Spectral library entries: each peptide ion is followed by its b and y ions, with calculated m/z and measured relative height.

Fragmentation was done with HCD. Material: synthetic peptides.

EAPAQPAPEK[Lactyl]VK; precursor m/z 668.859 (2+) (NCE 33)
147.113 38 y(1)+
201.087 28 b(2)+
246.181 33 y(2)+
298.140 27 b(3)+
369.177 23 b(4)+
372.219 13 y(6)++
420.745 23 y(7)++
446.297 47 y(3)+
484.774 11 y(8)++
497.235 29 b(5)+
568.819 79 y(10)++
575.340 11 y(4)+
594.288 3 b(6)+
604.338 8 y(11)++
672.393 303 y(5)+
743.430 71 y(6)+
840.483 999 y(7)+
891.421 8 b(9)+
968.541 18 y(8)+
1039.578 65 y(9)+
1136.631 41 y(10)+

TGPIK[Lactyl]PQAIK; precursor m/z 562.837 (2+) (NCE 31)
147.113 236 y(1)+
159.076 178 b(2)+
256.129 119 b(3)+
260.197 70 y(2)+
331.234 69 y(3)+
369.213 76 b(4)+
378.734 9 y(6)++
433.243 43 b(8)++
435.276 31 y(7)++
459.293 17 y(4)+
483.803 999 y(8)++
512.313 192 y(9)++
556.345 698 y(5)+
569.329 102 b(5)+
666.382 4 b(6)+
756.461 400 y(6)+
794.441 8 b(7)+
865.478 31 b(8)+
869.545 164 y(7)+
966.598 134 y(8)+
978.562 3 b(9)+
1023.620 19 y(9)+

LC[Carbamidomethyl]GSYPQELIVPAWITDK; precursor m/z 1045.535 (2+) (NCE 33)
147.113 99 y(1)+
262.140 64 y(2)+
274.122 209 b(2)+
331.143 78 b(3)+
363.187 178 y(3)+
418.175 95 b(4)+
476.271 148 y(4)+
662.351 107 y(5)+
733.388 39 y(6)+
755.419 57 y(13)++
830.441 999 y(7)+
929.509 331 y(8)+
1042.593 123 y(9)+
1155.677 35 y(10)+
1284.720 79 y(11)+
1412.778 33 y(12)+
1509.831 185 y(13)+

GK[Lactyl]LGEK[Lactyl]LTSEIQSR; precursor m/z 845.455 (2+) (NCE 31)
175.119 809 y(1)+
258.145 999 b(2)+
262.151 205 y(2)+
371.229 422 b(3)+
390.210 188 y(3)+
428.250 89 b(4)+
503.294 245 y(4)+
567.312 4 y(9)++
631.833 19 y(10)++
632.336 130 y(5)+
660.344 131 y(11)++
716.886 46 y(12)++
719.368 276 y(6)+
757.409 106 b(6)+
820.416 449 y(7)+
933.500 396 y(8)+
971.541 43 b(8)+
1133.616 229 y(9)+
1187.615 14 b(10)+
1262.659 46 y(10)+
1319.680 481 y(11)+
1428.758 4 b(12)+
1432.764 202 y(12)+